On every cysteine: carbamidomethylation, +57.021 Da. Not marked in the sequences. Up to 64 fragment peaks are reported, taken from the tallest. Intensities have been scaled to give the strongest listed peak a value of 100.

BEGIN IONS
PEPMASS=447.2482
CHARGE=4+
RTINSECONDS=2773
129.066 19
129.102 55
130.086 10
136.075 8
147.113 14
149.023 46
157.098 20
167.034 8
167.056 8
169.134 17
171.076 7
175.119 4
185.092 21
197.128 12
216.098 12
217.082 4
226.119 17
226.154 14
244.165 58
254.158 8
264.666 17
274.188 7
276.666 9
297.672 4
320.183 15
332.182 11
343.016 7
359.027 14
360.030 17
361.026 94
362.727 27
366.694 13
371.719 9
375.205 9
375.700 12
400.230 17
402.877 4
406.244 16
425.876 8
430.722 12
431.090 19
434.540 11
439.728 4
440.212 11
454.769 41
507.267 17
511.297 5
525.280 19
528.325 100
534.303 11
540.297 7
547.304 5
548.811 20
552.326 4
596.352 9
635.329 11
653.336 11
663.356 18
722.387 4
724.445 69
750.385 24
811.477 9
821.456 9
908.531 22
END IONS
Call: GASPRPSPQPSPVPQRK
Confidence: 0.99
Mods: none; Monoisotopic mass: 1784.9646 Da; Precursor error: -0.5 ppm; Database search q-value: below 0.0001
Annotated peaks:
ion	m/z
y1	147.113
y4	528.325
y4^2	264.666
y6	724.445
y6^2	362.727
y7	811.477
y7^2	406.244
y8	908.531
y8^2	454.769
b2	129.066
b3	216.098
b7	653.336
b8	750.385
b8^2	375.700
b9^2	439.728
y1-H2O	129.102
y1-NH3	130.086
y4-NH3	511.297
b7-H2O	635.329
b8-H2O^2	366.694
b9-H2O^2	430.722
int(PRPSPQ)	663.356

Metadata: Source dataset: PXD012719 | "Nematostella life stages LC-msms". In terms of species, the sample is from Nematostella vectensis. The proteins had been digested by trypsin. Note that the data were acquired on Q Exactive with HCD fragmentation.